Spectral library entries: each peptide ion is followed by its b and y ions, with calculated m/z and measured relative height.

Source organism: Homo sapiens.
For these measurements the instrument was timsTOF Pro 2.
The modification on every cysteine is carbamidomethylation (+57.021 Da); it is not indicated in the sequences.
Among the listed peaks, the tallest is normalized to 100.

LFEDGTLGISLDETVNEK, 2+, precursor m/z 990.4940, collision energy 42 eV
261.160 89 b2
390.198 27 y3
489.267 12 y4
505.229 13 b4
562.251 30 b5
590.314 68 y5
663.298 29 b6
719.357 25 y6
776.383 68 b7
833.404 60 b8
834.384 18 y7
946.488 100 b9
947.468 45 y8
1034.500 27 y9
1317.690 44 y12

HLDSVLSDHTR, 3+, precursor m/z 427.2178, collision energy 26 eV
207.116 37 y3^2+
251.150 21 b2
276.167 5 y2
308.146 29 y5^2+
364.688 29 y6^2+
366.177 33 b3
413.226 24 y3
414.222 28 y7^2+
453.209 21 b4
457.738 28 y8^2+
528.253 24 y4
552.278 24 b5
553.267 14 b10^2+
615.284 100 y5
665.362 16 b6
728.369 12 y6
752.394 11 b7
827.437 11 y7
914.469 5 y8
1029.496 5 y9

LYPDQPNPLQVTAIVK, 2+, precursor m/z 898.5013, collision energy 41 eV
277.155 98 b2
489.234 84 b4
531.350 43 y5
617.293 55 b5
630.419 39 y6
828.389 41 b7
968.614 22 y9
1179.710 100 y11